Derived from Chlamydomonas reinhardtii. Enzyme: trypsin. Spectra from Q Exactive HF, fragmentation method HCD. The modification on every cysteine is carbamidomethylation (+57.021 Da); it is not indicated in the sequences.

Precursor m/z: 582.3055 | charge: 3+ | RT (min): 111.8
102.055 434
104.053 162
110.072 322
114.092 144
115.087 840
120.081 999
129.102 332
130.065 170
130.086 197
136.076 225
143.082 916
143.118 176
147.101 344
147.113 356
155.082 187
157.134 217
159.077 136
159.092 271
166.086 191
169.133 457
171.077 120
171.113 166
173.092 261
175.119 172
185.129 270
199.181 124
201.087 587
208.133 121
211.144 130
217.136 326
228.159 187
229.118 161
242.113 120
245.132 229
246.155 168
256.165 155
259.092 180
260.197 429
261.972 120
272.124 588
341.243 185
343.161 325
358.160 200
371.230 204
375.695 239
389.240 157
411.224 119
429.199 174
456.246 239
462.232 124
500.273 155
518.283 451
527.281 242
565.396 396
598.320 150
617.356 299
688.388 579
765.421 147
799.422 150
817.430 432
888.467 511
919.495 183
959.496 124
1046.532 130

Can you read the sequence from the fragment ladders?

Taking the precursor at m/z 582.3055 with its charge of 3+, we get a neutral mass of 1743.895 Da.

y series | from C-terminus | start H2O + H+ (19.018):
y1 147.113: +128.095 = K
y2 260.197: +113.084 = L/I
y3 389.240: +129.043 = E
y4 518.283: +129.043 = E
y5 617.356: +99.073 = V
y6 688.388: +71.032 = A
y7 817.430: +129.042 = E
y8 888.467: +71.037 = A
y9 959.496: +71.029 = A
y10 1046.532: +87.036 = S
Whole peptide (MH+) minus the last y ion: 698.37 = a stretch that the mass alone does not identify

b series | from N-terminus | start H+ (1.007):
b2 143.082: +142.075 = maybe A + A
b3 272.124: +129.042 = E
b4 343.161: +71.037 = A
b5 456.246: +113.085 = L/I
b6 527.281: +71.035 = A
b7 598.320: +71.039 = A

b 598.320 plus y 1046.532 differs from the neutral mass plus two protons by 101.06 = T

From these steps alone: [142.075 Da]EALAATSAAEAVEELK. Each L may be isoleucine.

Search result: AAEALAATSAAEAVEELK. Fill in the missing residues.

The gap of 142.075 is AA, calculated 142.074.
Whole peptide: calculated 1743.889 Da, measured 1743.895.

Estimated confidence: secure, 99%
Ions assigned:
147.113: y1
260.197: y2
389.240: y3
518.283: y4
617.356: y5
688.388: y6
817.430: y7
888.467: y8
959.496: y9
1046.532: y10
143.082: b2
272.124: b3
343.161: b4
456.246: b5
527.281: b6
598.320: b7
129.102: y1-H2O
130.086: y1-NH3
371.230: y3-H2O
500.273: y4-H2O
799.422: y7-H2O
115.087: a2
143.118: int(AV-CO)
155.082: int(AT-H2O)
157.134: int(AL-CO)
159.077: int(SA)
171.113: int(AV)
173.092: int(AT)
185.129: int(AL)
201.087: int(AE)
229.118: int(VE)
256.165: int(ALA)
259.092: int(EE)
358.160: int(VEE)
429.199: int(EAVE)
102.055: imm. E